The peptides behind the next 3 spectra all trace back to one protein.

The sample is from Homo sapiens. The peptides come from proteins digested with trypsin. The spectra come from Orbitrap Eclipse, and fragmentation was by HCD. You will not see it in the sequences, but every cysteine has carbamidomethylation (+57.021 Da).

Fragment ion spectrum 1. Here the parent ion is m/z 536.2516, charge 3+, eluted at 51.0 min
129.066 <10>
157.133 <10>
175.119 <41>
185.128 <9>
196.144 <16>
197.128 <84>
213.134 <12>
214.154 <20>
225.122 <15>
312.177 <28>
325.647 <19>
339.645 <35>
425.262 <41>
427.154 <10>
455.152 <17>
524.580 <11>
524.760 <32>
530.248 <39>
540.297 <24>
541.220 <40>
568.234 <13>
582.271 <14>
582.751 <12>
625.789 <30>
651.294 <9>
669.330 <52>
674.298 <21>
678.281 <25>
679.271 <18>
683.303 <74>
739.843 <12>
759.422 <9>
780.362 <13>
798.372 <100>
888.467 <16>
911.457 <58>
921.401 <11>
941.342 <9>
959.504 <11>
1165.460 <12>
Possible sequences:
- QLDSDHLEEDIHR | 99%
Peak annotations: 175.119 (y1 +R); 312.177 (y2 +H); 425.262 (y3 +I); 213.134 (y3^2+); 669.330 (y5 +ED); 798.372 (y6 +E); 911.457 (y7 +L); 524.760 (y8^2+ +H); 582.271 (y9^2+ +D); 625.789 (y10^2+ +S); 683.303 (y11^2+ +D); 739.843 (y12^2+ +L); 780.362 (y6-H2O); 674.298 (y11-H2O^2+); 225.122 (b2-NH3); 541.220 (b5-H2O); 678.281 (b6-H2O); 679.271 (b6-NH3); 339.645 (b6-H2O^2+); 921.401 (b8-NH3); 1165.460 (b10-NH3); 214.154 (a2); 530.248 (p-H2O^3+); 455.152 (int. DSDH)

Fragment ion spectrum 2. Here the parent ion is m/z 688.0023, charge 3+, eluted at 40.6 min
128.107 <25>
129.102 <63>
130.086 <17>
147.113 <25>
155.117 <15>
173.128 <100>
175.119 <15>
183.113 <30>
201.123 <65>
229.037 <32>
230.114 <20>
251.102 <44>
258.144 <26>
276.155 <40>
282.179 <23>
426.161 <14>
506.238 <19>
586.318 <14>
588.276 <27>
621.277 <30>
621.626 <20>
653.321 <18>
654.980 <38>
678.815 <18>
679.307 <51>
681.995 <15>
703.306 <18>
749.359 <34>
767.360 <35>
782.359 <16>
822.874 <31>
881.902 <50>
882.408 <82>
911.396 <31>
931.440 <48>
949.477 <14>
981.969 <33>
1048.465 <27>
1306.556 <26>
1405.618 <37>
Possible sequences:
- VTVTQKVEEHEETFEEK | 99%
Peak annotations: 147.113 (y1 +K); 276.155 (y2 +E); 653.321 (y5 +TFE); 782.359 (y6 +E); 911.396 (y7 +E); 1048.465 (y8 +H); 1306.556 (y10 +EE); 1405.618 (y11 +V); 703.306 (y11^2+); 767.360 (y12^2+ +K); 881.902 (y14^2+ +TQ); 588.276 (y14^3+); 931.440 (y15^2+ +V); 981.969 (y16^2+ +T); 654.980 (y16^3+); 201.123 (b2 +VT); 129.102 (y1-H2O); 130.086 (y1-NH3); 258.144 (y2-H2O); 822.874 (y13-NH3^2+); 183.113 (b2-H2O); 282.179 (b3-H2O); 173.128 (a2); 681.995 (p-H2O^3+); 230.114 (int. TQ); 882.408 (y14^2+ 13C)

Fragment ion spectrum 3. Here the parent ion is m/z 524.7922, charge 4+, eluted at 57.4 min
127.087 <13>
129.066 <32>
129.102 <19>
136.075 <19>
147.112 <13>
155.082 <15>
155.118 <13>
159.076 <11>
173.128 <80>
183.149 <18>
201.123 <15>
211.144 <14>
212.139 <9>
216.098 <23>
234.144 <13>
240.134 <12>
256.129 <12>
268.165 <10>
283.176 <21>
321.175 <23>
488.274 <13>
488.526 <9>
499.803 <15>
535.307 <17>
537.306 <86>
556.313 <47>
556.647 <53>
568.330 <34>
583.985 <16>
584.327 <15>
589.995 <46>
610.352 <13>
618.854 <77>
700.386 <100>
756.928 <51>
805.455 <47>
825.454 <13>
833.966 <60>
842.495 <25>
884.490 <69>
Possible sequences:
- AGSITGPLYTHRPPITISSK | 99%
Peak annotations: 147.112 (y1 +K); 234.144 (y2 +S); 321.175 (y3 +S); 535.307 (y5 +TI); 842.495 (y8 +PPI); 499.803 (y9^2+ +R); 568.330 (y10^2+ +H); 618.854 (y11^2+ +T); 700.386 (y12^2+ +Y); 756.928 (y13^2+ +L); 805.455 (y14^2+ +P); 537.306 (y14^3+); 833.966 (y15^2+ +G); 556.313 (y15^3+); 884.490 (y16^2+ +T); 589.995 (y16^3+); 129.066 (b2 +AG); 216.098 (b3 +S); 129.102 (y1-H2O); 825.454 (y15-NH3^2+); 127.087 (int. GP-CO); 155.082 (int. GP); 159.076 (int. TG); 173.128 (int. SI-CO); 183.149 (int. PL-CO); 201.123 (int. SI); 211.144 (int. PL); 256.129 (int. TGP); 268.165 (int. GPL); 488.274 (int. HRPP); 136.075 (imm. Y); 556.647 (y15^3+ 13C)

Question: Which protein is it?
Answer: Neurofilament medium polypeptide (NEFM, P07197).

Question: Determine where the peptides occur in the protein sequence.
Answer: QLDSDHLEEDIHR (172-184), AGSITGPLYTHRPPITISSK (416-435), VTVTQKVEEHEETFEEK (877-893).

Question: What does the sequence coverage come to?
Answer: The coverage comes to 50 of 916 residues, or 5%.